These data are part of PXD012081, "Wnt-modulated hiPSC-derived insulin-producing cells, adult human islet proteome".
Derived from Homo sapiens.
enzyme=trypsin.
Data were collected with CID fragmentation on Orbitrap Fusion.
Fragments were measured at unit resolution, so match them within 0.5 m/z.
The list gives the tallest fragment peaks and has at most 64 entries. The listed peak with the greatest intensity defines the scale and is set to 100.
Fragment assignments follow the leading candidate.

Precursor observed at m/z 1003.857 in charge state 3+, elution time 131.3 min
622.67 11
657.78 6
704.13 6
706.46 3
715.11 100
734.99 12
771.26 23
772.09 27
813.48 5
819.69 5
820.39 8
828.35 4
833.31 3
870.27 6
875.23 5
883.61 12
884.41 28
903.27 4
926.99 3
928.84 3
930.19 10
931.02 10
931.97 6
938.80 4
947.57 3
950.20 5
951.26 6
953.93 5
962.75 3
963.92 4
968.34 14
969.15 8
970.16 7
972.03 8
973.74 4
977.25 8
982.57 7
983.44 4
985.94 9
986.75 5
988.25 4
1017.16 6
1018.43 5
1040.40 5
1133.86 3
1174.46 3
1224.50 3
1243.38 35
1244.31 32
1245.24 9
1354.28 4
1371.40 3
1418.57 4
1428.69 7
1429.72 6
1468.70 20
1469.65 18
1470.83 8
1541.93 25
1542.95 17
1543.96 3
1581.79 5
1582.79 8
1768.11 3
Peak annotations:
704.13  y_6
833.31  y_7 +E
930.19  y_8 +P
1243.38  y_11 +PES
622.67  y_11^2
1468.70  y_13 +PQ
734.99  y_13^2
1581.79  y_14 +L
813.48  b_3 +(+229.16)-LK(+229.16)L
1428.69  b_8
715.11  b_8^2
1541.93  b_9 +L
771.26  b_9^2
820.39  b_10^2 +P
884.41  b_11^2 +Q
1040.40  b_14^2 +PES
1224.50  b_18^2
1244.31  y_11 M+1
1429.72  b_8 M+1
1469.65  y_13 M+1
1542.95  b_9 M+1
Leading candidate: (+229.16)-LK(+229.16)LPNC(+57.02)EDLPQPESPEAANC(+57.02)IR
Assignment confidence: confident
Could also be: none
Modifications: a TMT 6/10/11-plex tag on the N-terminus, a TMT 6/10/11-plex tag on K2, carbamidomethylation on C6 and carbamidomethylation on C20 | Bond coverage: 9 of 21 | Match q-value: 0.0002 | Protein match: Inactive tyrosine-protein kinase transmembrane receptor ROR1 (ROR1, Q01973) | Location: 277-298 | Precursor neutral mass: 3008.549 Da